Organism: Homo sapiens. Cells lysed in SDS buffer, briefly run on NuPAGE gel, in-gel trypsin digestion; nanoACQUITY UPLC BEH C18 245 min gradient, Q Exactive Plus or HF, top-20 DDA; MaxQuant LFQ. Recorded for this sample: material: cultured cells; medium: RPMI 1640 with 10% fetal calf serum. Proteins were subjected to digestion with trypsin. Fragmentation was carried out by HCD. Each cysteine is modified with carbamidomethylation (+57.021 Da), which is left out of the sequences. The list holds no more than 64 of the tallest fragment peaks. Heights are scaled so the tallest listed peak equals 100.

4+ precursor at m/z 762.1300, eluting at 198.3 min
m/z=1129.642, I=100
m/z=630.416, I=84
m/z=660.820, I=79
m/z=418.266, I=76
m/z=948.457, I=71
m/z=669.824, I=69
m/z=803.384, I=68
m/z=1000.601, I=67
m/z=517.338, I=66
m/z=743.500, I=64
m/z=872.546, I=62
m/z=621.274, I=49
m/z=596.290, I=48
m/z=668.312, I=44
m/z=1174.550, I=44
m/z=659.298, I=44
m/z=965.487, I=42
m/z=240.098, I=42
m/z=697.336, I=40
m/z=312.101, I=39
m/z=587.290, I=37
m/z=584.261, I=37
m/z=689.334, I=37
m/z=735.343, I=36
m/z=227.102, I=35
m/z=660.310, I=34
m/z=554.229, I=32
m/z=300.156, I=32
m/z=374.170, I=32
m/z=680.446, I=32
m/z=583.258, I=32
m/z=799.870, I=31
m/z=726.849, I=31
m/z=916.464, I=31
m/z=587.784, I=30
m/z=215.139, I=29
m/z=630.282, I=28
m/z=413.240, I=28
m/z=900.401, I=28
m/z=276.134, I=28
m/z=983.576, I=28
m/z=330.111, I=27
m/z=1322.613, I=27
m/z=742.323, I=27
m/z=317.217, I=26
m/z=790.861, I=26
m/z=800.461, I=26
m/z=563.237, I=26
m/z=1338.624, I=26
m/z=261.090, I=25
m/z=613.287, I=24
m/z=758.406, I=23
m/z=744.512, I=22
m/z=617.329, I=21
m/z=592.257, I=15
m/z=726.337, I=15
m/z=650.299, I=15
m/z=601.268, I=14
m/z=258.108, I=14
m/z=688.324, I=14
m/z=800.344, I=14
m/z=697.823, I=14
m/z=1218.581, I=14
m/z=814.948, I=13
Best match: QFAPIHAEAPEFMEMSVEQEILVTGIK isolated at M+1 [fairly high]
Share of listed intensity explained: 57%; Bonds covered: 14 of 26; Protein: ATP synthase F(1) complex subunit beta, mitochondrial (ATP5F1B, P06576); Organism: Homo sapiens; Observed mass: 3044.491 Da (M+1 peak); Order not fixed by the main ion series: Q1-F2, A3-A9, P10-E11, M15-V17, G25-K27
Labelled peaks:
317.217,y3
418.266,y4
517.338,y5
630.416,y6
743.500,y7
872.546,y8
1000.601,y9
1129.642,y10
276.134,b2
965.487,b9
596.290,b11(2+)
1338.624,b12
669.824,b12(2+)
735.343,b13(2+)
799.870,b14(2+)
983.576,y9-NH3
948.457,b9-NH3
1174.550,b11-NH3
587.290,b11-H2O(2+)
587.784,b11-NH3(2+)
660.820,b12-H2O(2+)
726.337,b13-H2O(2+)
790.861,b14-H2O(2+)
900.401,b16-NH3(2+)
227.102,int(PE)
240.098,int(EQ-H2O)
258.108,int(EQ)
261.090,int(ME)
374.170,int(PEF)